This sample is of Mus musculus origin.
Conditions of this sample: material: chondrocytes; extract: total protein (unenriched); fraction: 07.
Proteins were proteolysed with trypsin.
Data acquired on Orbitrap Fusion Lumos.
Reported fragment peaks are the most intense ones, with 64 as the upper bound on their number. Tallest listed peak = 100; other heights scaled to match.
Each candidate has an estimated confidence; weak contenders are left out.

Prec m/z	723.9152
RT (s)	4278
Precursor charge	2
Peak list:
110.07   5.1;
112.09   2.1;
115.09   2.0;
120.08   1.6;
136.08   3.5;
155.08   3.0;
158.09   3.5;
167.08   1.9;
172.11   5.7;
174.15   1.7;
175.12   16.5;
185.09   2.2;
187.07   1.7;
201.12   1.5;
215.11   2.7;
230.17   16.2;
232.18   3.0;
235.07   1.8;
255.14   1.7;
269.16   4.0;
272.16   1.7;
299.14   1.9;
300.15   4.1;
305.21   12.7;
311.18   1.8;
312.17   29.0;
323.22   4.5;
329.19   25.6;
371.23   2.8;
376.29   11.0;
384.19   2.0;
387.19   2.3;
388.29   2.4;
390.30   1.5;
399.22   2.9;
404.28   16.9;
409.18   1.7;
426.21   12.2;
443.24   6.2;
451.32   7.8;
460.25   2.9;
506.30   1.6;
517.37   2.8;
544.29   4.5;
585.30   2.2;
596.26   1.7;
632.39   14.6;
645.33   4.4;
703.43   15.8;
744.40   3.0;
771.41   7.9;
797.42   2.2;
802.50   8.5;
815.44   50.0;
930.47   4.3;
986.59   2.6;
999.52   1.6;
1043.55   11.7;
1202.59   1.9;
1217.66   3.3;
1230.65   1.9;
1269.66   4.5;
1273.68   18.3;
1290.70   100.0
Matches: {"(tmtpro)-VLDAVTTNPGR": "99%"}
Formula: C56[13C]7H108N16[15N]2O20 | Calculated monoisotopic mass: 1445.8163 Da | Precursor mass error: -0.3 ppm | Backbone bonds with an ion: 9 of 10 | Neutral mass: 1445.816 Da
Identified fragments: 175.12 [y1], 329.19 [y3], 443.24 [y4], 544.29 [y5], 645.33 [y6], 744.40 [y7], 815.44 [y8], 930.47 [y9], 1043.55 [y10], 404.28 [b1], 517.37 [b2], 632.39 [b3], 703.43 [b4], 802.50 [b5], 158.09 [y1-17], 215.11 [y2-17], 311.18 [y3-18], 312.17 [y3-17], 426.21 [y4-17], 797.42 [y8-18], 986.59 [b7-18], 376.29 [a1], 155.08 [internal-PG], 187.07 [internal-DA], 201.12 [internal-VT], 272.16 [internal-AVT], 300.15 [internal-LDA], 387.19 [internal-DAVT], 399.22 [internal-LDAV], 112.09 [imm(R-17)], 305.21 [whole tag]